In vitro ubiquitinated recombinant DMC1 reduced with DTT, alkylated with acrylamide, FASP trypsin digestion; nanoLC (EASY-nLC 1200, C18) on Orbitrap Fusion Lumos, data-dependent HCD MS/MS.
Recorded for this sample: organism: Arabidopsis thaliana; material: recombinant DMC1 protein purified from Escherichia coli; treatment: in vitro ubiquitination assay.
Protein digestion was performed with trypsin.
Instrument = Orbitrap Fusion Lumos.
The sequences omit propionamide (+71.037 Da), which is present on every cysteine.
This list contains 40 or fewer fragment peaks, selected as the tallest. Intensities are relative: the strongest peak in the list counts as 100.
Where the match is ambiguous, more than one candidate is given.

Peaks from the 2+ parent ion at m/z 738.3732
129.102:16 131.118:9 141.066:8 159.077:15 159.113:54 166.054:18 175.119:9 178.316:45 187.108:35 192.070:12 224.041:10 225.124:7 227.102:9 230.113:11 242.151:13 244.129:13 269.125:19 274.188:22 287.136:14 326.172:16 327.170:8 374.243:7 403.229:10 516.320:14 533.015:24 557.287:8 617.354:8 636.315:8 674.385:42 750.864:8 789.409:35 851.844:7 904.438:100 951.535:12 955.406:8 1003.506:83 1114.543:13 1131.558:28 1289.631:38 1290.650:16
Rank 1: SVGTQVDDGTLEVR
Match probability: 0.99
Chemical formula: C60H102N18O25; Monoisotopic mass: 1474.7264 Da; Bond coverage: 12 of 13; Precursor neutral mass: 1474.732 Da; Order not fixed by the main ion series: S1-V2
What each peak is:
141.066 → int(GT-H2O)
159.077 → int(GT)
159.113 → a2
175.119 → y1
187.108 → b2
230.113 → int(TQ)
244.129 → b3
269.125 → int(GTQ-H2O)
274.188 → y2
287.136 → int(GTQ)
327.170 → b4-H2O
403.229 → y3
516.320 → y4
557.287 → y10-H2O^2+
617.354 → y5
636.315 → y12-H2O^2+
674.385 → y6
789.409 → y7
904.438 → y8
1003.506 → y9
1114.543 → y10-NH3
1131.558 → y10
1289.631 → y12